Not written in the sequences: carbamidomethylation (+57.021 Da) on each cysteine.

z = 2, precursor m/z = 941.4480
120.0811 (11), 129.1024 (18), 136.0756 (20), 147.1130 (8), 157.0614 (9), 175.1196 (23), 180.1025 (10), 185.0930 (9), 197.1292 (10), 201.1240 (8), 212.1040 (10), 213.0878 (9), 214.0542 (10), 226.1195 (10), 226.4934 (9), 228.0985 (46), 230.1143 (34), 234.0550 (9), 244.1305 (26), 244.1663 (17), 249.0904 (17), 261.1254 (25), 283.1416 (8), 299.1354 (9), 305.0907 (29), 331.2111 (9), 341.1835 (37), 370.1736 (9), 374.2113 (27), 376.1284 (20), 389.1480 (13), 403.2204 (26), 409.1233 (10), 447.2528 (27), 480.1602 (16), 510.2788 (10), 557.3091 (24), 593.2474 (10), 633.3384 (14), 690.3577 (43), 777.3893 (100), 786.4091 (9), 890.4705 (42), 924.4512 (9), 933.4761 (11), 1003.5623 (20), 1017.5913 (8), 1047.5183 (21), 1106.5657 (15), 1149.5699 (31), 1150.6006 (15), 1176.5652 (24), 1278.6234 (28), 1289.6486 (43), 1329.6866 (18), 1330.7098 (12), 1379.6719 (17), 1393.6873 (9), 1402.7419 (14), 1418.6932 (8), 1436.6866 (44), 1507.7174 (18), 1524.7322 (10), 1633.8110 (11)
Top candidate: TM(ox)CAILENFQTPEGVR 99%
Calculated mass: 1880.8761 Da
Error: +2.9 ppm
Explained intensity: 21%
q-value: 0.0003
Order not shown by the fragments: T1-M2, Q10-T11, P12-E13, G14-V15
Assigned peaks:
* 1289.6486 = y11
* 557.3091 = y5
* 1176.5652 = y10
* 175.1196 = y1
* 1047.5183 = y9
* 249.0904 = b2
* 480.1602 = b4
* 1402.7419 = y12
* 120.0811 = Imm-F
* 1633.8110 = y14
* 933.4761 = y8
* 409.1233 = b3
* 593.2474 = b5
* 185.0930 = b2-CH4SO
* 786.4091 = y7
* 331.2111 = y3

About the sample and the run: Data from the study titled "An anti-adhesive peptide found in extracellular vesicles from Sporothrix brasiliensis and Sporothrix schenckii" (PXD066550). organism=Sporothrix sp. Protease for the digest: trypsin. These are HCD spectra acquired on Orbitrap Exploris 480.